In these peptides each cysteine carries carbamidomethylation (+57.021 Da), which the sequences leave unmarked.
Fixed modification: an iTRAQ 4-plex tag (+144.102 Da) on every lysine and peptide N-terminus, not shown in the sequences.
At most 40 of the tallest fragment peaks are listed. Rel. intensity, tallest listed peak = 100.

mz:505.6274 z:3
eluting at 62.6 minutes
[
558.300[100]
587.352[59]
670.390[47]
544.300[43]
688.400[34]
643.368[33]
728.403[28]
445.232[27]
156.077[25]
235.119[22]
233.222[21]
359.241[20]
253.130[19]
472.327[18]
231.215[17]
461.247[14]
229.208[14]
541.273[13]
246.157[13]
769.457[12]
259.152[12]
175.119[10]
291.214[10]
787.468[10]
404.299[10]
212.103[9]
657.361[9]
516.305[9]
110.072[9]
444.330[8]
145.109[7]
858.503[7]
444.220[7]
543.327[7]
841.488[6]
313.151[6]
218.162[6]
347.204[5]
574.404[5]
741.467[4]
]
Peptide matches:
- TLLDTVAVPNTAR (secure)
Modified residues: only the fixed ones
Monoisotopic mass: 1513.8586 Da
Matched intensity: 60%
Bond coverage: 11 of 12
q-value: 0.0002
Peak annotations:
y1 +R 175.119
y3 +TA 347.204
y4 +N 461.247
y5 +P 558.300
y6 +V 657.361
y7 +A 728.403
b1 +T 246.157
b2 +L 359.241
b3 +L 472.327
b4 +D 587.352
b5 +T 688.400
b6 +V 787.468
b7 +A 858.503
y4-NH3 444.220
y5-NH3 541.273
b5-H2O 670.390
b6-H2O 769.457
a1 218.162
a3 444.330
int PN 212.103
int PNT 313.151
intact tag 145.109

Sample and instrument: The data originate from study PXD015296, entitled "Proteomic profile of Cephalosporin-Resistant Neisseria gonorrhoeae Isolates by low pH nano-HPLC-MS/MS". Taxon: Neisseria gonorrhoeae. Sample conditions: material: cells; medium: GC agar; time: 20 h growth; extract: whole-cell lysate, tryptic peptides; itraq channels: reference strain ATCC 49226 (114) and three cephalosporin-resistant clinical isolates (115, 116, 117). The peptides come from proteins digested with trypsin. Measurements were performed with Q Exactive as the instrument.